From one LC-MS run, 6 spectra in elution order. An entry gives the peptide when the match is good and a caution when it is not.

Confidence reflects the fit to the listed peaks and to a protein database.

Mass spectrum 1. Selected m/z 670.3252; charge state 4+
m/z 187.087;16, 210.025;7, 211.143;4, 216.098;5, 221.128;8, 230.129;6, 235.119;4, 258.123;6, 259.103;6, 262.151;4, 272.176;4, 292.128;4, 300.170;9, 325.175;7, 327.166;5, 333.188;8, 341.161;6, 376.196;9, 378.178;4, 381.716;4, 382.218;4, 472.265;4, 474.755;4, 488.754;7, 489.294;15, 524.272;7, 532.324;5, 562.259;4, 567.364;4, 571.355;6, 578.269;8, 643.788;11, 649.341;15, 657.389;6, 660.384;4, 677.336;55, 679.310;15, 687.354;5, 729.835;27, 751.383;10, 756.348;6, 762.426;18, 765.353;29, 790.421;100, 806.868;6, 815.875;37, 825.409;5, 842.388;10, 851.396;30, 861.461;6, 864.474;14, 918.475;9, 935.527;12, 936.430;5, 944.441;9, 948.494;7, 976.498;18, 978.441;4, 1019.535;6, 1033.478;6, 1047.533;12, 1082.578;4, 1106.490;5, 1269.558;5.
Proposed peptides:
  SGGRGYVLWATATAYQEDFDRASR picked at isotope +1 - near certain, 99%
Mods: none
Elemental formula: C117H173N35O38
Bond coverage: 14 of 23
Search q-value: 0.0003
Neutral mass: 2677.272 Da (M+1 peak)
Peak labels: y2 = 262.151, y3 = 333.188, y4 = 489.294, y6 = 751.383, y6++ = 376.196, y9++ = 562.259, y10++ = 643.788, y11++ = 679.310, y12++ = 729.835, y13++ = 765.353, y14++ = 815.875, y15++ = 851.396, y16++ = 944.441, b6 = 578.269, b7 = 677.336, b8 = 790.421, b9 = 976.498, b9++ = 488.754, b10 = 1047.533, b10++ = 524.272, y4-NH3 = 472.265, y9-NH3 = 1106.490, y10-NH3 = 1269.558, y13-H2O++ = 756.348, y14-H2O++ = 806.868, y15-H2O++ = 842.388, b4-NH3 = 341.161, b14-H2O++ = 687.354, a7 = 649.341, a8 = 762.426, WA-CO internal = 230.129, WA internal = 258.123, LW-CO internal = 272.176, YQ internal = 292.128, LW internal = 300.170

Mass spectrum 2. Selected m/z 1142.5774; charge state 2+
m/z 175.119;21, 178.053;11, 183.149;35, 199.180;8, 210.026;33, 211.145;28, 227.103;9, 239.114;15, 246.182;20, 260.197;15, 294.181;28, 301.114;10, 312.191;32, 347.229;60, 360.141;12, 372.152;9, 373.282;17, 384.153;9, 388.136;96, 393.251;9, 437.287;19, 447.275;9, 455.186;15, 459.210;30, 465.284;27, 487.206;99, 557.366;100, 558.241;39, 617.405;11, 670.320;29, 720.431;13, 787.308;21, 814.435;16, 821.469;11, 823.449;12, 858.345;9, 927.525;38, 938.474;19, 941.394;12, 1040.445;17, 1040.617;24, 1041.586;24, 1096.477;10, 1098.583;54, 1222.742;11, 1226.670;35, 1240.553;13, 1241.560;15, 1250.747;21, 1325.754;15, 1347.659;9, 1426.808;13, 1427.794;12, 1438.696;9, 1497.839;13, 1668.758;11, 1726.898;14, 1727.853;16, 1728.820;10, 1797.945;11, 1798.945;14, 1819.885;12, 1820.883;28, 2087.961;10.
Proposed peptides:
  C(+39.99)MLVANDATVKGGTYYPITVK - likely, 70%
Neutral mass: 2283.140 Da
Peak labels: y2 = 246.182, y3 = 347.229, y5 = 557.366, y6 = 720.431, y10 = 1098.583, y11 = 1226.670, y12 = 1325.754, y13 = 1426.808, y14 = 1497.839, y16 = 1726.898, y17 = 1797.945, b3 = 388.136, b4 = 487.206, b5 = 558.241, b7 = 787.308, b8 = 858.345, b9-H2O = 941.394, b10-H2O = 1040.445, a3 = 360.141, a4 = 459.210, PI-CO internal = 183.149, PI internal = 211.145, PIT-H2O internal = 294.181, AND internal = 301.114, PIT internal = 312.191, ANDA internal = 372.152, y17 isotope = 1798.945

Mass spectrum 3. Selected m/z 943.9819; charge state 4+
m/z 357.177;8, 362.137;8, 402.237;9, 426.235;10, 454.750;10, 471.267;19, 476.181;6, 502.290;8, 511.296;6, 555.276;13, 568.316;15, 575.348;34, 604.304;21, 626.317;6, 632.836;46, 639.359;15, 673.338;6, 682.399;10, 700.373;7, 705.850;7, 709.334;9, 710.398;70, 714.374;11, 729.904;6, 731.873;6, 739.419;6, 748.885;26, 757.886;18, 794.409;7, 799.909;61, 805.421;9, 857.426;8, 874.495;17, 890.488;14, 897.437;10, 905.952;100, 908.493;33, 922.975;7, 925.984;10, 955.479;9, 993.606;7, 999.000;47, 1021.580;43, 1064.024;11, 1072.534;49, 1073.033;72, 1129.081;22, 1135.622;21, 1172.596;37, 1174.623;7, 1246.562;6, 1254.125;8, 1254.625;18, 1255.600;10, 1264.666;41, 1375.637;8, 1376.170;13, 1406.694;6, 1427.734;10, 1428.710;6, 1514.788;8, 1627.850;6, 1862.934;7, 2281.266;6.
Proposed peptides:
  TGVGRPAAPTLNEYSLFSVPDHSSLGQDAIDMLRR picked at isotope +2 - near certain, 99%
Mods: none
Elemental formula: C163H260N48O53S
Bond coverage: 19 of 34
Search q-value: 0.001
Neutral mass: 3771.898 Da (M+2 peak)
Peak labels: y4 = 575.348, y6++ = 402.237, y7 = 874.495, y14++ = 799.909, y15++ = 857.426, y16++ = 905.952, y16+++ = 604.304, y17++ = 955.479, y18++ = 999.000, y19++ = 1072.534, y20++ = 1129.081, y21++ = 1172.596, y22++ = 1254.125, b5 = 471.267, b6 = 568.316, b7 = 639.359, b8 = 710.398, b10 = 908.493, b10++ = 454.750, b11 = 1021.580, b11++ = 511.296, b12 = 1135.622, b13 = 1264.666, b13++ = 632.836, b14 = 1427.734, b14++ = 714.374, b15 = 1514.788, b15++ = 757.886, b16 = 1627.850, y5-NH3 = 673.338, y16-NH3++ = 897.437, y19-NH3++ = 1064.024, b10-H2O = 890.488, b11-H2O++ = 502.290, b14-NH3++ = 705.850, b15-H2O++ = 748.885, b16-H2O++ = 805.421, b18-NH3++ = 922.975, a8 = 682.399, LNE internal = 357.177, PTLN internal = 426.235, PTLNE internal = 555.276, y19++ isotope = 1073.033, y22++ isotope = 1254.625

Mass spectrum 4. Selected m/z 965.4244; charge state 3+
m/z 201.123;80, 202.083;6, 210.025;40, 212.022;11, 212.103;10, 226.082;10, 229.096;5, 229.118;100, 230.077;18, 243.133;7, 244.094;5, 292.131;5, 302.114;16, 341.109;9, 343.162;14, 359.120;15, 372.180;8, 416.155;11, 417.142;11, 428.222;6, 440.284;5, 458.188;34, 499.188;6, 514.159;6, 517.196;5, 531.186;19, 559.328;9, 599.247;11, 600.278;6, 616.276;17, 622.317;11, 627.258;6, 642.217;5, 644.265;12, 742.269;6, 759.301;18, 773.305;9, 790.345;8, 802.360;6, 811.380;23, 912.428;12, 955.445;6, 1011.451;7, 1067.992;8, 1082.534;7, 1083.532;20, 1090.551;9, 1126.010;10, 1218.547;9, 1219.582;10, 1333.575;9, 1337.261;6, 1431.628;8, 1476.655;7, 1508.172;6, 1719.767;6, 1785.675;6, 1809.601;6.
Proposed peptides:
  VENDWDIEELAMGGDEAAMEEIRDR picked at isotope +1 - very likely, 90%
Mods: none
Elemental formula: C119H185N33O47S2
Bond coverage: 9 of 24
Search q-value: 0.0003
Neutral mass: 2893.251 Da (M+1 peak)
Peak labels: y4 = 559.328, y10 = 1219.582, y14++ = 790.345, y18++ = 1011.451, y19++ = 1067.992, y21++ = 1218.547, b2 = 229.118, b3 = 343.162, b4 = 458.188, b5 = 644.265, b6 = 759.301, y13-NH3 = 1431.628, b6-NH3 = 742.269, a2 = 201.123, a5 = 616.276, ND-CO internal = 202.083, EN-H2O internal = 226.082, ND internal = 230.077, IE internal = 243.133, EN internal = 244.094, DW internal = 302.114, END-H2O internal = 341.109, END internal = 359.120, NDW internal = 416.155, DWD internal = 417.142, NDWD internal = 531.186

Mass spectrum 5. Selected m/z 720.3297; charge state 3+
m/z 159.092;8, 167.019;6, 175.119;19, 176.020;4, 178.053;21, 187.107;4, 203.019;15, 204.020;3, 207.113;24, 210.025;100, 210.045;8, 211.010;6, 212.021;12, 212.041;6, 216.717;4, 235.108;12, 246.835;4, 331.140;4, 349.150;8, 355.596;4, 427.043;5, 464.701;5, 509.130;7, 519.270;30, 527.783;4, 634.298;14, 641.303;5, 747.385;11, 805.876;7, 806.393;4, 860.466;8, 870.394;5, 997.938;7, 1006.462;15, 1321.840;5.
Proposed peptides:
  FSNAEGAVVQEELLDALC(+57.02)R with a calcium ion in place of two protons (+37.947 Da); the site is not settled - very likely, 90%
Neutral mass: 2157.967 Da
Peak labels: y1 = 175.119, y4 = 519.270, y5 = 634.298, y6 = 747.385, y7 = 860.466, y14++ = 805.876, y15++ = 870.394, y18++ = 1006.462, b2 = 235.108, b3 = 349.150, y18-NH3++ = 997.938, b3-H2O = 331.140, a2 = 207.113

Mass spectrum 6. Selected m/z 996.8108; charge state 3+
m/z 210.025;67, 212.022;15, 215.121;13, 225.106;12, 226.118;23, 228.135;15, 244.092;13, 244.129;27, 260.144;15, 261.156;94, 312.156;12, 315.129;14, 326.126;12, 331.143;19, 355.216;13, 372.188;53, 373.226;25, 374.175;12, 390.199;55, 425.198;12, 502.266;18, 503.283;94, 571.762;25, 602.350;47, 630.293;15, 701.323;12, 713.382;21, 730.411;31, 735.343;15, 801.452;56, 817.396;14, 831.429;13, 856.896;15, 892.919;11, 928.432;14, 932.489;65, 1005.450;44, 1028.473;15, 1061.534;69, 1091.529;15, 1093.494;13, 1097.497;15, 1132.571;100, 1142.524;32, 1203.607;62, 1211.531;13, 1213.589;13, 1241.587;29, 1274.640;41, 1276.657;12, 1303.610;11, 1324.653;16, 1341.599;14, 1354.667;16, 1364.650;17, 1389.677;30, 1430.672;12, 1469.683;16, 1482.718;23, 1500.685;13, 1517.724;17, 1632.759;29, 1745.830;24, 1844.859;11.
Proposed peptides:
  KMLEWEGMHVLDQDAAAEMAQVLENK picked at isotope +2 - near certain, 99%
Mods: none
Elemental formula: C128H204N34O42S3
Bond coverage: 21 of 25
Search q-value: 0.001
Neutral mass: 2987.411 Da (M+2 peak)
Peak labels: y2 = 261.156, y3 = 390.199, y4 = 503.283, y5 = 602.350, y6 = 730.411, y7 = 801.452, y8 = 932.489, y9 = 1061.534, y10 = 1132.571, y11 = 1203.607, y12 = 1274.640, y13 = 1389.677, y14 = 1517.724, y15 = 1632.759, y16 = 1745.830, b2 = 260.144, b3 = 373.226, b4 = 502.266, b6 = 817.396, b8 = 1005.450, b9 = 1142.524, b9++ = 571.762, b10 = 1241.587, b11 = 1354.667, b12 = 1469.683, b12++ = 735.343, b14++ = 856.896, b19++ = 1093.494, y2-NH3 = 244.129, y3-H2O = 372.188, y6-NH3 = 713.382, y14-NH3 = 1500.685, b3-H2O = 355.216, a10 = 1213.589, QV internal = 228.135, DQ internal = 244.092, QDA internal = 315.129, GMH internal = 326.126, MAQ internal = 331.143, MLE internal = 374.175, GMHV internal = 425.198

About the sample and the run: The study covers Leishmania tarentolae and Trypanosoma cruzi cruzi. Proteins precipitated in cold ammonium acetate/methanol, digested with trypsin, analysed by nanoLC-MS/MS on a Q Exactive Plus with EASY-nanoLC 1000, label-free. The sample was digested using trypsin. Fragmentation mode: HCD.